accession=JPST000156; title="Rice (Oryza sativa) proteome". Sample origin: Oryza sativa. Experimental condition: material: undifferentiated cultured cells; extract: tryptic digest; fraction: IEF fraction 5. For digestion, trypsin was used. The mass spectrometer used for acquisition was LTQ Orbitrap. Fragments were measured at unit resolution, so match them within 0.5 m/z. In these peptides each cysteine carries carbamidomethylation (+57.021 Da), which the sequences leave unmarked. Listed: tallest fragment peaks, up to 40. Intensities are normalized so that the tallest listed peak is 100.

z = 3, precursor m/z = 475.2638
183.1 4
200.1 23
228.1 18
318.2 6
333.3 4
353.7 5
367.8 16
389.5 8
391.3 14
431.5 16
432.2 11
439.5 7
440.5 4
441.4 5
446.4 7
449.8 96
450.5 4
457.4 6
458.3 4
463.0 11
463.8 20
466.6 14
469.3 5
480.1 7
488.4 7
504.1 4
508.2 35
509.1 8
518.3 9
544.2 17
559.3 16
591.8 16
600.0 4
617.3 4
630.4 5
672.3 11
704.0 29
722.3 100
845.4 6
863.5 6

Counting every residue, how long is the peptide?
Peptide length = 12 residues.

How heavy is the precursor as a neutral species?
It comes to 1422.770 Da, via (m/z − 1.00728) × 3.

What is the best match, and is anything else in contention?
QLFHPEQLINGK - 0.99

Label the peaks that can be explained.
318.2 -> y3; 431.5 -> y4; 544.2 -> y5; 672.3 -> y6; 449.8 -> y8 2+; 518.3 -> y9 2+; 591.8 -> y10 2+; 508.2 -> b4-H2O; 367.8 -> b6-H2O 2+; 488.4 -> b8-H2O 2+; 630.4 -> b11-H2O 2+; 432.2 -> b7-H2O 2+ or b7-NH3 2+; 509.1 -> b4-H2O 13C

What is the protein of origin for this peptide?
Tubulin alpha chain (OSJNBb0122C16.10, Q6AU01), residues 85 to 96 (not unique: other genes encoding it, 3).